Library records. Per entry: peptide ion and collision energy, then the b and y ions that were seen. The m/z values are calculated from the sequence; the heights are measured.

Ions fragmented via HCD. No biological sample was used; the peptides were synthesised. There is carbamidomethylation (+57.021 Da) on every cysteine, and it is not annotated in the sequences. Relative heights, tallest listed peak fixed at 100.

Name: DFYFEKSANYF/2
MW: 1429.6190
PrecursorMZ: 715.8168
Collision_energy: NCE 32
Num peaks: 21
166.086 68 y1
263.103 100 b2
329.150 41 y2
426.166 48 b3
443.193 2 y3
459.206 1 b7(2+)
494.724 1 b8(2+)
514.230 1 y4
573.234 9 b4
601.262 1 y5
633.277 2 b10(2+)
702.277 8 b5
729.357 18 y6
830.372 2 b6
858.399 20 y7
917.404 6 b7
988.441 19 b8
1005.468 23 y8
1102.484 20 b9
1168.531 8 y9
1265.547 1 b10

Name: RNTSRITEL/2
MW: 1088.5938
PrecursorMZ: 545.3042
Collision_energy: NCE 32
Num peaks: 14
132.102 22 y1
261.145 8 y2
271.151 7 b2
308.170 51 b5(2+)
362.192 12 y3
364.712 13 b6(2+)
372.199 6 b3
415.236 17 b7(2+)
459.231 16 b4
467.254 9 y8(2+)
479.757 100 b8(2+)
718.409 13 y6
819.457 37 y7
933.500 64 y8

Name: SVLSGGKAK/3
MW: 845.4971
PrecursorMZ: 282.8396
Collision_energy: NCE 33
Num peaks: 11
147.113 13 y1
187.108 12 b2
218.150 27 y2
230.648 3 y5(2+)
274.164 7 y6(2+)
315.184 3 b7(2+)
346.245 10 y3
403.266 14 y4
460.288 41 y5
547.320 100 y6
660.404 4 y7

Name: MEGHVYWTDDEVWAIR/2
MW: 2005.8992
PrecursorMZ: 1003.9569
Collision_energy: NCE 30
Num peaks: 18
175.119 23 y1
288.203 6 y2
359.240 11 y3
455.171 100 b4
545.319 10 y4
554.239 66 b5
644.388 11 y5
717.302 30 b6
773.430 26 y6
845.405 6 y13(2+)
873.915 6 y14(2+)
888.457 29 y7
903.382 9 b7
1003.484 18 y8
1104.532 51 y9
1290.611 65 y10
1453.675 96 y11
1552.743 29 y12

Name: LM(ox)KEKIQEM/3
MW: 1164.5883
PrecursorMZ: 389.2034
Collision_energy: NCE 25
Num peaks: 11
150.058 100 y1
195.114 5 b3(2+)
261.127 19 b2
323.683 5 b5(2+)
380.225 7 b6(2+)
444.255 36 b7(2+)
453.242 10 y7(2+)
508.776 69 b8(2+)
518.264 16 b4
526.759 21 y8(2+)
646.359 6 b5